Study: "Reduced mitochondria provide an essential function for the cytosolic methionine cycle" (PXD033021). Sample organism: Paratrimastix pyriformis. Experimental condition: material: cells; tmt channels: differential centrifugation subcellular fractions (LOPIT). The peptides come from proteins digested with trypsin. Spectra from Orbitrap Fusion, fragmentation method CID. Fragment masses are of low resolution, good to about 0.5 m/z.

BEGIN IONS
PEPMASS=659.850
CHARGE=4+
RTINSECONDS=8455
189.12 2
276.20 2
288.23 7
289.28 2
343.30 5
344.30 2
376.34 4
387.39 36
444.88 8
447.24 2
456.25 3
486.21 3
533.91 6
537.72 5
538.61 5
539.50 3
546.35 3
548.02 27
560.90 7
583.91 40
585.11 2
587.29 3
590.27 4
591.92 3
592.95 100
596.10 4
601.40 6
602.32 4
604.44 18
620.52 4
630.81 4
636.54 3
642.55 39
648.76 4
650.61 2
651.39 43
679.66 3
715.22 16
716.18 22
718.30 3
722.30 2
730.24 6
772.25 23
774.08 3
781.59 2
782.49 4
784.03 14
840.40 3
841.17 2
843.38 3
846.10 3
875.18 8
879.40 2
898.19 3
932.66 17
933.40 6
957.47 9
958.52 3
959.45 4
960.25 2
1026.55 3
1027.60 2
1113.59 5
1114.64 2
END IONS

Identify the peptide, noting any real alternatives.
(tmt)-LEEELNHLLLEADDAREELR, 99%

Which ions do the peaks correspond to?
288.23 y2, 343.30 b1, 387.39 y6²⁺, 546.35 y4, 548.02 b7²⁺, 601.40 b3, 604.44 b8²⁺, 715.22 y12²⁺, 772.25 y13²⁺, 784.03 b18³⁺, 840.40 y14²⁺, 875.18 b13²⁺, 932.66 b14²⁺, 957.47 b6, 958.52 b6+i